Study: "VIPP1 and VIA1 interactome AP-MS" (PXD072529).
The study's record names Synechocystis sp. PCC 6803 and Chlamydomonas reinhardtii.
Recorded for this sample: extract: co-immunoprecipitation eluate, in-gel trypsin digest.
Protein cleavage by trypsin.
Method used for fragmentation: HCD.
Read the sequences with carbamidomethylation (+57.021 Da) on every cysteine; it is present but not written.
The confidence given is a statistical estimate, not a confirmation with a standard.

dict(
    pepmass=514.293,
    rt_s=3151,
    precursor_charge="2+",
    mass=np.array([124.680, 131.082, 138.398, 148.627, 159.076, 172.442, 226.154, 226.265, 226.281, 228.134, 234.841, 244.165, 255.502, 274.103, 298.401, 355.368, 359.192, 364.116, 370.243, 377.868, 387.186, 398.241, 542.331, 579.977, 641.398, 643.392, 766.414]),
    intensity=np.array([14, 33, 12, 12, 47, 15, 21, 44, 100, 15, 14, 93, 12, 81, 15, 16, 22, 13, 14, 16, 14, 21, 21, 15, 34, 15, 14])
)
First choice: TGDIVQGIPK
Match confidence: firm
Lower-ranked matches: nothing close
Mods: none
Share of listed intensity explained: 56%
Cleavages seen: 5 of 9
Species: Chlamydomonas reinhardtii
Order not shown by the fragments: T1-G2, Q6-I8, P9-K10
Fragment annotation:
mz,ion
244.17,y2
274.10,b3
159.08,b2
641.40,y6
131.08,a2
359.19,a4
542.33,y5
398.24,int(IVQG)
226.15,y2-H2O
228.13,int(VQ)
766.41,b8-H2O
387.19,b4